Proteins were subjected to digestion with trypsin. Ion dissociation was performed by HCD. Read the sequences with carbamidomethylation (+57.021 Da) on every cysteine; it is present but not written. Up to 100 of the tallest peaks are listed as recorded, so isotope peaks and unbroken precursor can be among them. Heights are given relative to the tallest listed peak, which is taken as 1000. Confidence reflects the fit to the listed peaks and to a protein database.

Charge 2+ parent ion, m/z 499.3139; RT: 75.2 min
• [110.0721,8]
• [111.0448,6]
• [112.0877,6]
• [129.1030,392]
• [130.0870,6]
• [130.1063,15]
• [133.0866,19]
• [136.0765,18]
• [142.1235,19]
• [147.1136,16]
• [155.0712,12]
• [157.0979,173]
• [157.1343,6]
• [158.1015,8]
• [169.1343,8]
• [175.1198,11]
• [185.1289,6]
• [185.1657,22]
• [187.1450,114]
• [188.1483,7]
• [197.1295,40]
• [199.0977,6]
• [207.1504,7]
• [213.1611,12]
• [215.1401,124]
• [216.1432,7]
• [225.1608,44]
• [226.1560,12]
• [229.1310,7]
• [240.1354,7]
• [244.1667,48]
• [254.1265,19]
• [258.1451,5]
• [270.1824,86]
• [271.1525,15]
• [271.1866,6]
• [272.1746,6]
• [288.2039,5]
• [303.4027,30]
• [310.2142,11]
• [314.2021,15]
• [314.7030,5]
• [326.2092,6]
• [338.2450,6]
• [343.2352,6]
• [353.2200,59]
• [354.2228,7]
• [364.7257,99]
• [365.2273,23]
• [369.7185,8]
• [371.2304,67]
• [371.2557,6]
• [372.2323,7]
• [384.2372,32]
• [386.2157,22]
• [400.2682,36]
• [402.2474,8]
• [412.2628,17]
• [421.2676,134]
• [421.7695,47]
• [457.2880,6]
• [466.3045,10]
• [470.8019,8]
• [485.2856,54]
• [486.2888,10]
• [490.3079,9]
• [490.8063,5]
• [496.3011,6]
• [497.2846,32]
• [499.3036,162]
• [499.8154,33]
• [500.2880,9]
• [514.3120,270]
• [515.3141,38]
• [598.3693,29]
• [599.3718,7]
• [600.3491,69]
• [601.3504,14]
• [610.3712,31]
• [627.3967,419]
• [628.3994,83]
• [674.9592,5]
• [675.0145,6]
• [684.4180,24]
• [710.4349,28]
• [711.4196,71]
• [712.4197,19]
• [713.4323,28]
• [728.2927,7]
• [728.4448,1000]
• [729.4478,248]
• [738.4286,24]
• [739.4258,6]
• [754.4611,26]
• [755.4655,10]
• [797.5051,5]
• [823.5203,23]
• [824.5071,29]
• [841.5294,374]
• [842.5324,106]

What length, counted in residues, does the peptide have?
Length: 9 residues.

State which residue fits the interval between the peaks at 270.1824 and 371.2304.
The observed gap, 101.0480, agrees with the residue mass of threonine (T), 101.0477.

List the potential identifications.
GVITLNRPK, confident

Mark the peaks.
728.4448 y(6), 627.3967 y(5), 129.1030 a(2), 841.5294 y(7), 514.3120 y(4), 729.4478 y(6)+i, 157.0979 b(2), 421.2676 y(7)^2, 215.1401 internal IT, 187.1450 internal IT-CO, 842.5324 y(7)+i, 364.7257 y(6)^2, 270.1824 b(3), 628.3994 y(5)+i, 711.4196 y(6)-NH3, 371.2304 b(4), 353.2200 b(4)-H2O, 485.2856 internal TLNR, 244.1667 y(2), 421.7695 y(7)^2+i, 197.1295 internal IT-H2O, 515.3141 y(4)+i, 400.2682 y(3), 497.2846 y(4)-NH3, 384.2372 internal LNR, 610.3712 y(5)-NH3, 824.5071 y(7)-NH3, 710.4349 y(6)-H2O, 754.4611 b(7), 823.5203 y(7)-H2O, 365.2273 y(6)^2+i, 185.1657 internal VI-CO, 712.4197 y(6)-NH3+i, 412.2628 y(7)-H2O^2, 147.1136 y(1), 271.1525 internal NR, 130.1063 a(2)+i, 314.2021 y(5)^2, 226.1560 y(2)-H2O, 213.1611 internal VI, 466.3045 b(5)-H2O, 486.2888 internal TLNR+i, 755.4655 b(7)+i, 490.3079 precursor-H2O^2, 470.8019 y(8)^2, 158.1015 b(2)+i, 372.2323 b(4)+i, 188.1483 internal IT-CO+i, 354.2228 b(4)-H2O+i, 216.1432 internal IT+i, 130.0870 y(1)-NH3, 343.2352 a(4), 496.3011 y(4)-H2O, 271.1866 b(3)+i, 112.0877 immonium R-NH3, 314.7030 y(5)^2+i, 490.8063 precursor-H2O^2+i